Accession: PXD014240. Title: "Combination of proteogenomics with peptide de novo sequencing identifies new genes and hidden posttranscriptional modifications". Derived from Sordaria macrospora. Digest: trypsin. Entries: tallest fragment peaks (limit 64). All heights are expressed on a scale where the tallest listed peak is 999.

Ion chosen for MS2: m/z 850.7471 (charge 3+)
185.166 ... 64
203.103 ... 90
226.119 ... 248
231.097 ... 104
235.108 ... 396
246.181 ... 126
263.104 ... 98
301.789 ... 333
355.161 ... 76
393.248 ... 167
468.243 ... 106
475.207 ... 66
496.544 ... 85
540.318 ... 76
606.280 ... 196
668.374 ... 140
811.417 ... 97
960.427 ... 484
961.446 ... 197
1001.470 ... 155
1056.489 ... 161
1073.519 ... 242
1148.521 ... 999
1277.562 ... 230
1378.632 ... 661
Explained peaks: 246.181 y2 +VK, 393.248 y3 +F, 540.318 y4 +F, 668.374 y5 +Q, 1001.470 y7 +W[Dioxidation]D, 1148.521 y8 +F, 1277.562 y9 +E, 1378.632 y10 +T, 263.104 b2 +DF, 606.280 b5 +NKT, 960.427 b8 +PQE, 1073.519 b9 +L, 1056.489 b9-NH3, 235.108 a2, 203.103 internal-TE-CO, 226.119 internal-PQ, 231.097 internal-TE, 355.161 internal-PQE, 468.243 internal-PQEL
Likeliest peptide: DFNKTPQELVTEFW[Dioxidation]DQFFVK (confidence 85%)
Mods: dioxidation on W14; Molecular formula: C120H168N26O36; Theoretical neutral mass: 2549.2115 Da; Precursor error: +3.1 ppm; Bond coverage: 12 of 19